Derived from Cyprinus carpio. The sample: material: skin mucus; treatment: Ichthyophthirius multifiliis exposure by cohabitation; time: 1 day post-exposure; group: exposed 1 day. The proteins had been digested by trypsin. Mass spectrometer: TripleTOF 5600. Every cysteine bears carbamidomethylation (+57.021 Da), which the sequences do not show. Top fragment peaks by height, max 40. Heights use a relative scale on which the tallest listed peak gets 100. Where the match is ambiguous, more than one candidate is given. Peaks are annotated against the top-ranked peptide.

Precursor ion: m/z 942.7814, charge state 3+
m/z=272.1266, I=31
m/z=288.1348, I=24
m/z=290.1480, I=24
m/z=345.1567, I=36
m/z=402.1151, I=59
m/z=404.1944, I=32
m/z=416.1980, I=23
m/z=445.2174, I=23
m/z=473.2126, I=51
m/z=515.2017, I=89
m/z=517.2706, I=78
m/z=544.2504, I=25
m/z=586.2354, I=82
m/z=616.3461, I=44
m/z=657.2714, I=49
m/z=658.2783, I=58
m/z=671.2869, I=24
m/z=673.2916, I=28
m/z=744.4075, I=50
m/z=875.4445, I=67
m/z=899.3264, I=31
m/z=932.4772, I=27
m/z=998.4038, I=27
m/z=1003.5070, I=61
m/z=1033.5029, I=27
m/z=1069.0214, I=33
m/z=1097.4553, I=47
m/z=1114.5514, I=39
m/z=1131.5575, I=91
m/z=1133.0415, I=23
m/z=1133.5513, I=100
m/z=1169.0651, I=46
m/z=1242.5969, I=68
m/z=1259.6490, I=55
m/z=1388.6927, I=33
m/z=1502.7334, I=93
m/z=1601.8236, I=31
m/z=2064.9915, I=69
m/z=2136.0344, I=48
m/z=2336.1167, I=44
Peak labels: [(290.15, "y(2) +DR"), (404.19, "y(3) +N"), (517.27, "y(4) +L"), (616.35, "y(5) +V"), (744.41, "y(6) +Q"), (875.44, "y(7) +M"), (1003.51, "y(8) +Q"), (1131.56, "y(9) +Q"), (1259.65, "y(10) +K"), (1388.69, "y(11) +E"), (1502.73, "y(12) +N"), (1601.82, "y(13) +V"), (2064.99, "y(17)"), (2136.03, "y(18) +A"), (1133.04, "y(19)^2 +E"), (2336.12, "y(20) +A"), (1114.55, "y(9)-17"), (473.21, "b(6)-18"), (544.25, "b(7)-18"), (673.29, "b(8)-18"), (272.13, "AEA internal")]
Leading candidate: AGAGSFAEAMANFVNEKQQMQVLNDR
Match probability: 99%
Other contenders: nothing close
Modifications: none; Chemical formula: C119H188N36O40S2; Theoretical neutral mass: 2825.3225 Da; Error: -0.0 ppm; Explained intensity: 54%; Bond coverage: 16 of 25; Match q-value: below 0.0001; Precursor neutral mass: 2825.322 Da; Order taken from the database: A1-F6, M10-F13, D25-R26